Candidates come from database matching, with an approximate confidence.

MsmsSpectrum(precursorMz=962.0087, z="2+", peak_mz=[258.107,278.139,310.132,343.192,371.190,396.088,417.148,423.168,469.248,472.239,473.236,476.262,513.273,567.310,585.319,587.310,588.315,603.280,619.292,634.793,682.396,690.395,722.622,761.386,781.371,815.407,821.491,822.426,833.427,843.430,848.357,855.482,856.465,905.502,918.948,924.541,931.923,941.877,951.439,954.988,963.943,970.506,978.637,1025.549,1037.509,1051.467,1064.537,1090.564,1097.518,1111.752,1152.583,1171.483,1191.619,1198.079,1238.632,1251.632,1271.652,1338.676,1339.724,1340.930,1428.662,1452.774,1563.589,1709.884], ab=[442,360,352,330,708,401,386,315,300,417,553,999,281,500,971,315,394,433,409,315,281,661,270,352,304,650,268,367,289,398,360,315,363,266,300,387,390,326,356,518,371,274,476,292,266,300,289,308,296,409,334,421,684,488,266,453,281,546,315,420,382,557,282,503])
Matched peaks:
mz,ion
343.192,b_3
371.190,int(LQE)
472.239,b_4
476.262,y_4
567.310,b_5-18
585.319,b_5
587.310,y_10-18^2
690.395,y_6
843.430,b_7-17
1191.619,y_10
1338.676,y_11
Rank 1: TLQEIFQIEMTIESIK
Match probability: 90%
Formula: C86H143N19O28S
Matched intensity: 25%
Bond coverage: 6 of 15
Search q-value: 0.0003
Protein match: Tektin-3 (Tekt3, Q6X6Z7)
Neutral mass: 1922.003 Da

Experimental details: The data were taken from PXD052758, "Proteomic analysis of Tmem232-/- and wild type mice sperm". Species: Mus musculus. Experimental condition: material: sperm from caudal epididymis; time: 8 weeks old; multiplexed genotypes: Tmem232 knockout and wild type. Digestion was done with trypsin. The spectra were recorded on timsTOF Pro. Charge deconvolution was applied to those fragments whose charge was readable.